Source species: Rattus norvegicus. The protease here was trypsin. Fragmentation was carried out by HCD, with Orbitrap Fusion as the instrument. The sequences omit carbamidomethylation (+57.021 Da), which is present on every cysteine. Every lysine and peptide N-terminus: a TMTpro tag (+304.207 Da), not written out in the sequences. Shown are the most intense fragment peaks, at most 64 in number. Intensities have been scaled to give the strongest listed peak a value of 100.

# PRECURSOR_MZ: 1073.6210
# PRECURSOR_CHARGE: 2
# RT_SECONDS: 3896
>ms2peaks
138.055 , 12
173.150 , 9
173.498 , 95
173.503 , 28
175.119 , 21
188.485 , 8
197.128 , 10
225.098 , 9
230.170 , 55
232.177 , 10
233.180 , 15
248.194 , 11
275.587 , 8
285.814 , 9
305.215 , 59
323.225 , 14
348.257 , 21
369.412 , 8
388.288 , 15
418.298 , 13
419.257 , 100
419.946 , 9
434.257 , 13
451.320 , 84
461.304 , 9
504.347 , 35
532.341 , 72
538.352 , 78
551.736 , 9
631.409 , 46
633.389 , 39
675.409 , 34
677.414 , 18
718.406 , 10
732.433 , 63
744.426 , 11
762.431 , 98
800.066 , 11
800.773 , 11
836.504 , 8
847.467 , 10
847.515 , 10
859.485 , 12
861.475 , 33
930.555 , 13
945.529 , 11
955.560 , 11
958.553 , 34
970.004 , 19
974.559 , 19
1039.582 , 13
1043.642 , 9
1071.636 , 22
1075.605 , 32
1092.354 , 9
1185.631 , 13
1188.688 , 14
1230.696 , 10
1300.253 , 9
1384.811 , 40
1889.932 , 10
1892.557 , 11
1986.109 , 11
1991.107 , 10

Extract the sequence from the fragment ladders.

Given a precursor m/z of 1073.6210 and a charge of 2+, the neutral mass equals 2145.227 Da.

y series, read from the C-terminus, beginning at water plus a proton (19.018):
y1 451.320: +432.302 = K(+304.21)
y2 538.352: +87.032 = S
y3 675.409: +137.057 = H
y4 732.433: +57.024 = G
y5 861.475: +129.042 = E
y6 974.559: +113.084 = L/I
y7 1075.605: +101.046 = T
y8 1188.688: +113.083 = L/I
y10 1384.811: +196.123 = maybe P + V; order not shown
From: last y ion; to: whole peptide (MH+); difference: 761.42 = unidentified residues

b ions read from the N-terminal end; the starting point is a proton (1.007):
b1 419.257: +418.250 = N with the terminal +304.21
b2 532.341: +113.084 = L/I
b3 633.389: +101.048 = T
b4 762.431: +129.042 = E
b5 859.485: +97.054 = P
b6 958.553: +99.068 = V
b7 1071.636: +113.083 = L/I

The assignment is NITEPVITLEGHSK, and calculation gives its mass as 2145.229 Da. The mass differences alone cannot distinguish L from I.

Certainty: very strong
Assigned peaks:
  451.32 y1
  538.35 y2
  675.41 y3
  732.43 y4
  861.48 y5
  974.56 y6
  1075.61 y7
  1188.69 y8
  1384.81 y10
  419.26 b1
  532.34 b2
  633.39 b3
  762.43 b4
  859.49 b5
  958.55 b6
  1071.64 b7
  744.43 b4-H2O
  504.35 a2
  930.56 a6
  1043.64 a7
  197.13 internal PV
  225.10 internal HS
  305.22 whole tag